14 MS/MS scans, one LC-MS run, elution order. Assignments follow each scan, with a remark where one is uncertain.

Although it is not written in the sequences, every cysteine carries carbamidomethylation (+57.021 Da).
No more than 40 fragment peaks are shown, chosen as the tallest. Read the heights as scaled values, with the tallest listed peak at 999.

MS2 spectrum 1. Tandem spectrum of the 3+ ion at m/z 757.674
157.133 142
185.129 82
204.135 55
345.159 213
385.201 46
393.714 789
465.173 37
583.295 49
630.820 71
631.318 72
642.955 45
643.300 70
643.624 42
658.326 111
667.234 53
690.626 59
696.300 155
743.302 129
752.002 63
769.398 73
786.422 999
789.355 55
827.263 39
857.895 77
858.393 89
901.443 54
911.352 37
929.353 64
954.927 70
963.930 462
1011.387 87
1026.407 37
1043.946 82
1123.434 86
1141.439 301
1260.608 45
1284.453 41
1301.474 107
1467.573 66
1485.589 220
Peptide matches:
* ALCPDHDSDSSGKDPRNSQGK | 0.90
From protein: Zinc transporter ZIP6 (SLC39A6, Q13433); Observed mass: 2270.000 Da; Residues whose order the peaks leave open: A1-L2, P4-D5, D7-D9, S10-K13, P15-Q19, G20-K21
Identified fragments:
- y2 +GK, 204.135
- y7, 786.422
- y7²⁺, 393.714
- y8 +D, 901.443
- y12²⁺, 630.820
- y15²⁺ +DSD, 789.355
- y16²⁺ +H, 857.895
- y18²⁺ +PD, 963.930
- y18³⁺, 642.955
- y19²⁺ +C, 1043.946
- y19³⁺, 696.300
- b2 +AL, 185.129
- b3 +C, 345.159
- b9, 1011.387
- b14, 1485.589
- b14²⁺, 743.302
- y7-NH3, 769.398
- y7-NH3²⁺, 385.201
- y18-H2O²⁺, 954.927
- b14-H2O, 1467.573
- a2, 157.133
- precursor-NH3³⁺, 752.002
- internal-PDHD, 465.173
- internal-PRNSQ, 583.295
- internal-PDHDSD, 667.234
- y12²⁺ M+1, 631.318
- y16²⁺ M+1, 858.393

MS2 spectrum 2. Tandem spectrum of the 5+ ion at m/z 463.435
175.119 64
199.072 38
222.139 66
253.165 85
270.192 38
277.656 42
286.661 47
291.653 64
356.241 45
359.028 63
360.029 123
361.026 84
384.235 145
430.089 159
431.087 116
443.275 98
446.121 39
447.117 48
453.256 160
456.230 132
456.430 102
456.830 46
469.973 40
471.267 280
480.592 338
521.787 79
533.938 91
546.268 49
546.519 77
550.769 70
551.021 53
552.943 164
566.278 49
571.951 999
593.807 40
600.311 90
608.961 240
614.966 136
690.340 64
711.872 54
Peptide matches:
* IRGGSEGGCPRGSPVRCGQAVR | 0.99
From protein: Stromal cell-derived factor 2-like protein 1 (SDF2L1, Q9HCN8); Observed mass: 2312.139 Da; Residues whose order the peaks leave open: I1-R2, P10-R11, G12-S13, P14-R16, C17-V21
Identified fragments:
- y1 +R, 175.119
- y6, 690.340
- y9²⁺ +PVR, 521.787
- y11²⁺ +GS, 593.807
- y13³⁺ +PR, 480.592
- y14³⁺ +C, 533.938
- y15³⁺ +G, 552.943
- y16³⁺ +G, 571.951
- y17³⁺ +E, 614.966
- b2 +IR, 270.192
- b4 +GG, 384.235
- b5 +S, 471.267
- b6 +E, 600.311
- y13-NH3²⁺, 711.872
- b2-NH3, 253.165
- b5-H2O, 453.256
- b6-H2O²⁺, 291.653
- a4, 356.241
- a5, 443.275

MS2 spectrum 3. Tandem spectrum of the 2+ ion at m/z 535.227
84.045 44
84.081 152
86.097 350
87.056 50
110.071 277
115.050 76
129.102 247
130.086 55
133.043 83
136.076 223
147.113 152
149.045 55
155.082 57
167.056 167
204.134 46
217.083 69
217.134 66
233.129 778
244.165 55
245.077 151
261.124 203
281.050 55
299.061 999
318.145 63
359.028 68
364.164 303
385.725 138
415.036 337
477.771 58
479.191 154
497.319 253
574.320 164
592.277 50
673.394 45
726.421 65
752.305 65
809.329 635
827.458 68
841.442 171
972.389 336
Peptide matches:
* PYGCIDCGK | 0.55
* PYGCVECGK | 0.25
* PYGCDLCGK | 0.20
The fragments do not clearly separate these candidates.
Observed mass: 1068.439 Da
Identified fragments (top candidate):
- y1 +K, 147.113
- y2 +G, 204.134
- y3 +C, 364.164
- y4 +D, 479.191
- y5 +I, 592.277
- y6 +C, 752.305
- y7 +G, 809.329
- y8 +Y, 972.389
- b2 +PY, 261.124
- b3 +G, 318.145
- y1-H2O, 129.102
- y1-NH3, 130.086
- a2, 233.129
- immonium K-NH3, 84.081
- immonium L/I, 86.097
- immonium C(cam), 133.043
- immonium Y, 136.076

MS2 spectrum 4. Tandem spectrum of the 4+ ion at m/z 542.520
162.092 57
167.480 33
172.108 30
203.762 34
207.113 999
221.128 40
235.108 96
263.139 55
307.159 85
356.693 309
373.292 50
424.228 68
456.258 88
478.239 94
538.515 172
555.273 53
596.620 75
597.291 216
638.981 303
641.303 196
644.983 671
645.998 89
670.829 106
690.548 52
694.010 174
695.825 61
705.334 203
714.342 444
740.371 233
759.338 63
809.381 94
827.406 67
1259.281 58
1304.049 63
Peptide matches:
* SFSRYVSFSNHQRDHTAK | 0.90
Observed mass: 2166.051 Da; Residues whose order the peaks leave open: S3-R4, S9-D14, H15-K18
Identified fragments:
- y4, 456.258
- y10²⁺, 597.291
- y11²⁺ +F, 670.829
- y12²⁺ +S, 714.342
- y16³⁺, 644.983
- y17³⁺ +F, 694.010
- b2 +SF, 235.108
- b4 +SR, 478.239
- b5 +Y, 641.303
- b6 +V, 740.371
- b7 +S, 827.406
- y12-H2O²⁺, 705.334
- b7-H2O, 809.381
- a2, 207.113
- internal-YV, 263.139

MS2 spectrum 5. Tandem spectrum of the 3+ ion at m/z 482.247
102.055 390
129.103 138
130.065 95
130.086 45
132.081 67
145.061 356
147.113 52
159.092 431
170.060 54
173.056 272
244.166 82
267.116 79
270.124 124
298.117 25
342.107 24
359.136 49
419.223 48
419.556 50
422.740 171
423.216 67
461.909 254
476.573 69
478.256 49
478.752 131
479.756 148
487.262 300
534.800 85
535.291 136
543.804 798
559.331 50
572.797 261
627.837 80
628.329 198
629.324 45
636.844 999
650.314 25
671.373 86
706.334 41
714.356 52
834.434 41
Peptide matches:
* (carb)-EWLEREQRQK | 0.99
From protein: WW domain-containing adapter protein with coiled-coil (WAC, Q9BTA9); Observed mass: 1443.719 Da; Residues whose order the peaks leave open: R5-E6, Q7-Q9
Identified fragments:
- y1 +K, 147.113
- y4 +QRQ, 559.331
- y6²⁺ +RE, 422.740
- y7²⁺ +E, 487.262
- y8²⁺ +L, 543.804
- y9²⁺ +W, 636.844
- b1 +(carb)-E, 173.056
- b2 +W, 359.136
- y1-H2O, 129.103
- y1-NH3, 130.086
- y7-H2O²⁺, 478.256
- y7-NH3²⁺, 478.752
- y8-H2O²⁺, 534.800
- y8-NH3²⁺, 535.291
- y9-H2O²⁺, 627.837
- y9-NH3²⁺, 628.329
- a1, 145.061
- precursor-NH3³⁺, 476.573
- immonium E, 102.055
- immonium W, 159.092

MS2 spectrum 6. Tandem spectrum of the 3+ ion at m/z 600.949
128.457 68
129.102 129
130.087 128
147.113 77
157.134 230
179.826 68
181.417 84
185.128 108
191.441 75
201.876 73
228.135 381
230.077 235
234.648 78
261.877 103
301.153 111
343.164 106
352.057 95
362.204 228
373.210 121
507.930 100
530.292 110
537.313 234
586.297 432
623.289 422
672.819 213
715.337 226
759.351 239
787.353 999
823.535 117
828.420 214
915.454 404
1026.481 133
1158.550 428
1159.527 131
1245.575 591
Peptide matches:
* (carb)-ALGGDVSDQSLESHSQK | 0.99
From protein: G patch domain-containing protein 8 (GPATCH8, Q9UKJ3); Observed mass: 1799.825 Da; Residues whose order the peaks leave open: A1-L2, G3-D5, D8-Q9, S13-H14, S15-Q16
Identified fragments:
- y1 +K, 147.113
- y3 +SQ, 362.204
- y5 +SH, 586.297
- y6 +E, 715.337
- y7 +L, 828.420
- y8 +S, 915.454
- y10 +DQ, 1158.550
- y11 +S, 1245.575
- y11²⁺, 623.289
- y12²⁺ +V, 672.819
- y15²⁺ +GGD, 787.353
- b2 +(carb)-AL, 228.135
- y1-H2O, 129.102
- y1-NH3, 130.087
- y9-NH3, 1026.481
- internal-GGD, 230.077
- internal-LGGD, 343.164

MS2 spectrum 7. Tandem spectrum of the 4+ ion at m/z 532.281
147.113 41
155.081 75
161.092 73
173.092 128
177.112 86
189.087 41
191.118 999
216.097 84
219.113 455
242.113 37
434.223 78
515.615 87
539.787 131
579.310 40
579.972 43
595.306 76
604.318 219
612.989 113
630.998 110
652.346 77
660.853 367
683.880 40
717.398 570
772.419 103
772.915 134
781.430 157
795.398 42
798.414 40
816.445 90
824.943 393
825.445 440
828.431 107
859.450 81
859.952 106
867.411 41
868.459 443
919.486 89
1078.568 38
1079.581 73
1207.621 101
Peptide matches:
* AFATSSQLIEHIRTHTGEK | 0.99
From protein: Zinc finger protein 121 (ZNF121, P58317); Observed mass: 2125.095 Da; Residues whose order the peaks leave open: A1-F2, H11-I12, R13-H15, T16-E18
Identified fragments:
- y1 +K, 147.113
- y4 +TGE, 434.223
- y7 +RTH, 828.431
- y9 +HI, 1078.568
- y9²⁺, 539.787
- y10 +E, 1207.621
- y10²⁺, 604.318
- y11²⁺ +I, 660.853
- y12²⁺ +L, 717.398
- y13²⁺ +Q, 781.430
- y14²⁺ +S, 824.943
- y15²⁺ +S, 868.459
- y15³⁺, 579.310
- y16³⁺ +T, 612.989
- b2 +AF, 219.113
- b9, 919.486
- y10-H2O²⁺, 595.306
- y11-NH3²⁺, 652.346
- y13-H2O²⁺, 772.419
- y13-NH3²⁺, 772.915
- y15-H2O²⁺, 859.450
- y15-NH3²⁺, 859.952
- a2, 191.118
- internal-AT-H2O, 155.081
- internal-TS-CO, 161.092
- internal-AT, 173.092
- internal-TS, 189.087
- internal-SQ, 216.097
- y14²⁺ M+1, 825.445

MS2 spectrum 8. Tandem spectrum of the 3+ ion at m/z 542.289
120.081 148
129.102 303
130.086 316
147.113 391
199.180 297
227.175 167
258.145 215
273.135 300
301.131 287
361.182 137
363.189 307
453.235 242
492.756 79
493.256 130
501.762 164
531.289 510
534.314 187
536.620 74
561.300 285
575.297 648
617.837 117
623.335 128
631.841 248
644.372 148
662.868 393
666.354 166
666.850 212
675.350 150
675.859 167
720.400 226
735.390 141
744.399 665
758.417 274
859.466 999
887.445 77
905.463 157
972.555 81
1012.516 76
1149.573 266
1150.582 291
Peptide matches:
* HYIRFTSPFLSEK | 0.99
From protein: Inactive histone-lysine N-methyltransferase 2E (KMT2E, Q8IZD2); Observed mass: 1623.845 Da; Residues whose order the peaks leave open: I3-S7
Identified fragments:
- y1 +K, 147.113
- y3 +SE, 363.189
- y5 +FL, 623.335
- y6 +P, 720.400
- y11²⁺, 662.868
- y12²⁺ +Y, 744.399
- b2 +HY, 301.131
- b7, 905.463
- b7²⁺, 453.235
- b8²⁺ +P, 501.762
- b9 +F, 1149.573
- b9²⁺, 575.297
- b10²⁺ +L, 631.841
- b11²⁺ +S, 675.350
- y1-H2O, 129.102
- y1-NH3, 130.086
- y2-H2O, 258.145
- y12-H2O²⁺, 735.390
- b7-H2O, 887.445
- b8-H2O²⁺, 492.756
- b11-H2O²⁺, 666.354
- a2, 273.135
- precursor-NH3³⁺, 536.620
- immonium F, 120.081
- b11-H2O²⁺ M+1, 666.850
- b9 M+1, 1150.582

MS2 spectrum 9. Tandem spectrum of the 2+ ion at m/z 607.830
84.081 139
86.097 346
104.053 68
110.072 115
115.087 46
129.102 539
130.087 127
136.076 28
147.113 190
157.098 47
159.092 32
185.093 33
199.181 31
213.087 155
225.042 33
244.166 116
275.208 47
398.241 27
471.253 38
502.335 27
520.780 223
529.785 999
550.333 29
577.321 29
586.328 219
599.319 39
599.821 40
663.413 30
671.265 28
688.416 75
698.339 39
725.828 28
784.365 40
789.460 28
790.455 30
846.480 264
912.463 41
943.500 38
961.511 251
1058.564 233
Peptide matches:
* (carb)-LPDGTWNLKK | 0.99
From protein: Dual specificity tyrosine-phosphorylation-regulated kinase 1A (DYRK1A, Q13627); Observed mass: 1213.645 Da; Residues whose order the peaks leave open: N7-L8
Identified fragments:
- y1 +K, 147.113
- y2 +K, 275.208
- y4 +NL, 502.335
- y5 +W, 688.416
- y6 +T, 789.460
- y7 +G, 846.480
- y8 +D, 961.511
- y9 +P, 1058.564
- y9²⁺, 529.785
- b1 +(carb)-L, 157.098
- y1-NH3, 130.087
- y8-H2O, 943.500
- y9-H2O²⁺, 520.780
- a1, 129.102
- precursor-NH3²⁺, 599.319
- internal-PD-CO, 185.093
- internal-PD, 213.087
- immonium K-NH3, 84.081
- immonium L/I, 86.097
- immonium W, 159.092
- precursor-NH3²⁺ M+1, 599.821

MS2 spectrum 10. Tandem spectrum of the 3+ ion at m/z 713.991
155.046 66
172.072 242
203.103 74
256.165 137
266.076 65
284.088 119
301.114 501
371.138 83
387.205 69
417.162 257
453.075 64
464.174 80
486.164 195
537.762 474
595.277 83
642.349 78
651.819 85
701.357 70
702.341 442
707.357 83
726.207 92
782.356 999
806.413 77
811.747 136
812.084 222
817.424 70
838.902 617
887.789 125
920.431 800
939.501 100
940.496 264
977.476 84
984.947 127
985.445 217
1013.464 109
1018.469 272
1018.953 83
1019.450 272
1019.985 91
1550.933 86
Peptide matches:
* NGEYLCTLDYQRMYGTR | 0.99
From protein: Actin-binding LIM protein 1 (ABLIM1, O14639); Observed mass: 2138.951 Da; Residues whose order the peaks leave open: Y10-R17
Identified fragments:
- y8²⁺, 537.762
- y9²⁺ +D, 595.277
- y10²⁺ +L, 651.819
- y11²⁺ +T, 702.341
- y12²⁺ +C, 782.356
- y13²⁺ +L, 838.902
- y14²⁺ +Y, 920.431
- y15²⁺ +E, 984.947
- y16²⁺ +G, 1013.464
- b2 +NG, 172.072
- b3 +E, 301.114
- b4 +Y, 464.174
- b2-NH3, 155.046
- b3-NH3, 284.088
- y15²⁺ M+1, 985.445

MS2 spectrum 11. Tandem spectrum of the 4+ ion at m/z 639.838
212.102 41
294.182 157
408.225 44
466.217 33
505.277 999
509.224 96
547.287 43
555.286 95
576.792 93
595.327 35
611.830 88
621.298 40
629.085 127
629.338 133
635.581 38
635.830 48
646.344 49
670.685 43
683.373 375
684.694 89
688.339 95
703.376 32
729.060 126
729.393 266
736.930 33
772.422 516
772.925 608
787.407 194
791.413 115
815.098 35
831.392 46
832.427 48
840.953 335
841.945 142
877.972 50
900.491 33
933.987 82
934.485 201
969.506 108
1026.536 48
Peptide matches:
* (carb)-AAWHPRYNLIVVGRYPDPNFK | 0.90
From protein: DNA damage-binding protein 2 (DDB2, Q92466); Observed mass: 2555.323 Da; Residues whose order the peaks leave open: A1-W3, P5-L9, V11-D17, F20-K21
Identified fragments:
- y2 +FK, 294.182
- y3 +N, 408.225
- y4 +P, 505.277
- y11²⁺, 646.344
- y17³⁺, 683.373
- y18³⁺ +H, 729.060
- b4, 509.224
- b9²⁺, 576.792
- b17²⁺, 1026.536
- b17³⁺, 684.694
- precursor-NH3⁴⁺, 635.581
- precursor-NH3⁴⁺ M+1, 635.830
- y18³⁺ M+1, 729.393

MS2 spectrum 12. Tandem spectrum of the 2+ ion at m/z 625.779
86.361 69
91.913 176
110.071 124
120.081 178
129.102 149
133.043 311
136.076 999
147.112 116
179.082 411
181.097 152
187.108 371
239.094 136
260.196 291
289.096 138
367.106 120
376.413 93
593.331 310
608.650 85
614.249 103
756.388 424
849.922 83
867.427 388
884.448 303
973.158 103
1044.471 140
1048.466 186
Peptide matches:
* (carb)-YCQYAFDLK | 0.99
From protein: Mothers against decapentaplegic homolog 4 (SMAD4, Q13485); Observed mass: 1249.543 Da; Residues whose order the peaks leave open: A5-D7
Identified fragments:
- y1 +K, 147.112
- y2 +L, 260.196
- y5 +AFD, 593.331
- y6 +Y, 756.388
- y7 +Q, 884.448
- y8 +C, 1044.471
- b2 +(carb)-YC, 367.106
- y1-H2O, 129.102
- y7-NH3, 867.427
- a1, 179.082
- internal-CQ, 289.096
- immonium F, 120.081
- immonium C(cam), 133.043
- immonium Y, 136.076

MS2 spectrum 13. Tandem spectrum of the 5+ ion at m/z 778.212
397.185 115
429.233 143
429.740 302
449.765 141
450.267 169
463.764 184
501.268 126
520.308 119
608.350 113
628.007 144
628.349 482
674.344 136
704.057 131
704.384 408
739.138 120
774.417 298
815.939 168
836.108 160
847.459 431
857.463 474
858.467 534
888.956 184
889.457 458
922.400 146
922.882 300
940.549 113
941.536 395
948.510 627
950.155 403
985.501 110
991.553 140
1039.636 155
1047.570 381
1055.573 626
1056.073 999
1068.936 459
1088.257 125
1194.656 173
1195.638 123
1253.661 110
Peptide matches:
* LYRVISGHLGWVRCIAVEPGNQWFVTGSADRTIK as its M+1 isotope | 0.70
* LYRVISGHLGWVRCIAVEPGN(deam)QWFVTGSADRTIK | 0.10
* LYRVISGHLGWVRCIAVEPGNQ(deam)WFVTGSADRTIK | 0.05
From protein: Pleiotropic regulator 1 (PLRG1, O43660); Observed mass: 3886.024 Da (M+1 peak)
Identified fragments (top candidate):
- y8, 847.459
- y9 +T, 948.510
- y10 +V, 1047.570
- y11 +F, 1194.656
- y16²⁺, 888.956
- b8²⁺, 463.764
- b9²⁺ +L, 520.308
- b16²⁺, 941.536
- b16³⁺, 628.007
- b18²⁺ +VE, 1055.573
- b18³⁺, 704.057
- b22²⁺, 1253.661
- b22³⁺, 836.108
- precursor-H2O⁵⁺, 774.417
- internal-PGNQ, 397.185
- y16²⁺ M+1, 889.457
- b18²⁺ M+1, 1056.073

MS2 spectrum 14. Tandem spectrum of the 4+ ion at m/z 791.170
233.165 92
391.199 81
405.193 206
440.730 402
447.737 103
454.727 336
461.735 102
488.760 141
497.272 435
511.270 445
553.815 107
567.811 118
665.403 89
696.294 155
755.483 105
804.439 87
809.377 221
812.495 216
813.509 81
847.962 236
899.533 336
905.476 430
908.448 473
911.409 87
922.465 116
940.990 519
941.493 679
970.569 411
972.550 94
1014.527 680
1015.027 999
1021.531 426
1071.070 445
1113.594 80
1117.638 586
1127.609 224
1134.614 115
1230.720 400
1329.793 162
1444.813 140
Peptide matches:
* HADKEDLVILFADSYDVLFASGPRELLK | 0.99
From protein: Procollagen-lysine,2-oxoglutarate 5-dioxygenase 1 (PLOD1, Q02809); Observed mass: 3160.651 Da; Residues whose order the peaks leave open: H1-D6, P23-K28
Identified fragments:
- y6, 755.483
- y7 +G, 812.495
- y8 +S, 899.533
- y9 +A, 970.569
- y10 +F, 1117.638
- y11 +L, 1230.720
- y12 +V, 1329.793
- y12²⁺, 665.403
- y13 +D, 1444.813
- y14²⁺ +Y, 804.439
- y15²⁺ +S, 847.962
- y16²⁺ +D, 905.476
- y17²⁺ +A, 940.990
- y18²⁺ +F, 1014.527
- y19²⁺ +L, 1071.070
- y20²⁺ +I, 1127.609
- b6, 696.294
- b7 +L, 809.377
- b7²⁺, 405.193
- b8 +V, 908.448
- b8²⁺, 454.727
- b9 +I, 1021.531
- b9²⁺, 511.270
- b10 +L, 1134.614
- b10²⁺, 567.811
- y17²⁺ M+1, 941.493
- y18²⁺ M+1, 1015.027

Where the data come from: The sample under study is from Homo sapiens. Sample conditions: strain: U2OS; extract: His10-SUMO-2 conjugate purification (denaturing). Proteins were digested with trypsin. Method used for fragmentation: HCD.